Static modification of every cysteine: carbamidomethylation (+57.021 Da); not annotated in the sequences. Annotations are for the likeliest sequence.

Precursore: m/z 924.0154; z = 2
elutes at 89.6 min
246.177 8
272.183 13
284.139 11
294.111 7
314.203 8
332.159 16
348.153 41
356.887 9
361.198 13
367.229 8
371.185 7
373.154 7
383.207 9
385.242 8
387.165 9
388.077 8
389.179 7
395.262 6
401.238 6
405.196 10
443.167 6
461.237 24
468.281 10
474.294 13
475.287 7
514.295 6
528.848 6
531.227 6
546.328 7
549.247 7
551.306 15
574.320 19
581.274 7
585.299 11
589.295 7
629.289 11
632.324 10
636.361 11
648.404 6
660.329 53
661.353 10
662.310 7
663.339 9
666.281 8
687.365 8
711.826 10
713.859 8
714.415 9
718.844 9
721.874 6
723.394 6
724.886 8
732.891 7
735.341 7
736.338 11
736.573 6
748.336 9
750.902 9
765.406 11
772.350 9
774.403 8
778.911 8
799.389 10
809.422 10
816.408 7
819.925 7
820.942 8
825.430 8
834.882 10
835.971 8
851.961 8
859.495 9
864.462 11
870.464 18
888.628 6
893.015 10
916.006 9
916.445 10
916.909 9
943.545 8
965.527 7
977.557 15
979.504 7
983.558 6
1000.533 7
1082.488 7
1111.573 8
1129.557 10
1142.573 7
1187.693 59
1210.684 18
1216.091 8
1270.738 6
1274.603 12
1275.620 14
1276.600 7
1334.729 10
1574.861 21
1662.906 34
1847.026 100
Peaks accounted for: 246.177 is y2, 367.229 is b4-H2O, 373.154 is int(QM(ox)P), 385.242 is b4, 474.294 is y4, 660.329 is b6, 714.415 is int(PLLNLY), 723.394 is y12-NH3++, 864.462 is y7, 870.464 is b8, 965.527 is b9-H2O, 977.557 is y8, 983.558 is b9, 1187.693 is y10, 1210.684 is b11, 1270.738 is y11-CH4SO, 1334.729 is y11, 1662.906 is y14, 1847.026 is prec
Match: IASLQM(ox)PLLNLYLDVK
Probability: 99%
Mods: oxidation on M6
Molecular formula: C85H143N19O24S
Calculated monoisotopic mass: 1846.0274 Da
Error: -6.0 ppm
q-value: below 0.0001
Measured neutral mass: 1846.016 Da
Likely also present: AEFLIFM(ox)NTELGAFTK, charge 2, m/z 924.46; its peaks: 348.153 is b3, 461.237 is b4, 574.320 is b5, 765.406 is y7, 1274.603 is y11

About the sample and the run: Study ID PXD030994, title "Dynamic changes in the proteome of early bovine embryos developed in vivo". Source species: Bos taurus. The sample: strain: Holstein (donor dams); material: pooled embryos; setting: developed in vivo; time: 8-12 cell stage. Proteins were proteolysed with trypsin. For these measurements the instrument was timsTOF Pro.